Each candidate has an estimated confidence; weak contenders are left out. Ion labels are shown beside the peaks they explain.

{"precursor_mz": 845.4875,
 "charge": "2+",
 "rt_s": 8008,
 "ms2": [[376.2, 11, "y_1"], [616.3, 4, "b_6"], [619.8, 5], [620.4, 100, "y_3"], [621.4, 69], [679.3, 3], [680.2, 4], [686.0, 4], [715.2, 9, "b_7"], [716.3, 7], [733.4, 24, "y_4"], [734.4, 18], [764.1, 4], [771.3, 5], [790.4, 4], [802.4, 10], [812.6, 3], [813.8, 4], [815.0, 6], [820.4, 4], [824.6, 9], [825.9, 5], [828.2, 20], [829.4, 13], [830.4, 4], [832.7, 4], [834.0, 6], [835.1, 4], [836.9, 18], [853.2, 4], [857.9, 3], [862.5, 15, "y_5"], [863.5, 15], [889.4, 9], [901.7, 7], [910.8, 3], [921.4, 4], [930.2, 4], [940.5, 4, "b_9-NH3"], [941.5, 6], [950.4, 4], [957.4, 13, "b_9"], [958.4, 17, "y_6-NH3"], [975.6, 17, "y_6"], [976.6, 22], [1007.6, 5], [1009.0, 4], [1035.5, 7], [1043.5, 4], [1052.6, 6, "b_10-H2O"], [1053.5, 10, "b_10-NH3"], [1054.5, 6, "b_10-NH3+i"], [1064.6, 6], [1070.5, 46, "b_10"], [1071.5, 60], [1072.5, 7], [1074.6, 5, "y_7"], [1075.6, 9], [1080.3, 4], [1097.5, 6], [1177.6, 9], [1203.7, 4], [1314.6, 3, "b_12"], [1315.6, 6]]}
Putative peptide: VAESTQVLELPFK(tmt)
Confidence in the match: 0.99
Modified residues: a TMT 6/10/11-plex tag on K13
Error: +3.1 ppm
Share of listed intensity explained: 40%
Backbone bonds with an ion: 6 of 12
Order not fixed by the main ion series: V1-Q6, P11-F12

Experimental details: The analysed material came from Homo sapiens. Proteolysis was carried out with trypsin. How were the spectra acquired? On Orbitrap Fusion, using CID. Fragment masses are of low resolution, good to about 0.5 m/z.